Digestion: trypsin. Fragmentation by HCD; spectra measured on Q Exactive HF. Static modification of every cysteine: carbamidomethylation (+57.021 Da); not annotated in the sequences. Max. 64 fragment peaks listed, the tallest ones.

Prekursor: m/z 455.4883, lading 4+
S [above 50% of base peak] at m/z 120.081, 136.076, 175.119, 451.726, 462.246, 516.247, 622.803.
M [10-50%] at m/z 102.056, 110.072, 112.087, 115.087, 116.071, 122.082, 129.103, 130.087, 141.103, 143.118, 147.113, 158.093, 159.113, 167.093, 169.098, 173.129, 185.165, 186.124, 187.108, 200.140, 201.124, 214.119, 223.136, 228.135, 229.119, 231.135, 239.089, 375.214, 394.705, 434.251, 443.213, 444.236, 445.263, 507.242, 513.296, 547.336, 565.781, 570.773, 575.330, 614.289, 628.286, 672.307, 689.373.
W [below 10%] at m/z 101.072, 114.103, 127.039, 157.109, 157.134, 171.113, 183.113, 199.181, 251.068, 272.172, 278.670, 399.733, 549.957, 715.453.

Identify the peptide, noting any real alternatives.
RFASINVENVEDNRR
ID confidence: confident

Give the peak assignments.
immonium E	102.056
immonium R-NH3	112.087
immonium F	120.081
y(1)-H2O	157.109
y(1)-NH3	158.093
SI-CO internal	173.129
y(1)	175.119
SI-H2O internal	183.113
NV-CO internal	186.124
IN-CO internal	200.140
SI internal	201.124
NV internal	214.119
y(3)²⁺	223.136
IN internal	228.135
VE internal	229.119
b(3)	375.214
y(6)²⁺	394.705
a(4)	434.251
y(7)-NH3²⁺	443.213
b(4)-H2O	444.236
y(3)	445.263
y(7)²⁺	451.726
b(4)	462.246
y(8)-H2O²⁺	507.242
y(8)²⁺	516.247
a(5)	547.336
y(9)²⁺	565.781
b(5)	575.330
y(10)-NH3²⁺	614.289
y(10)²⁺	622.803
y(5)-NH3	672.307
b(6)	689.373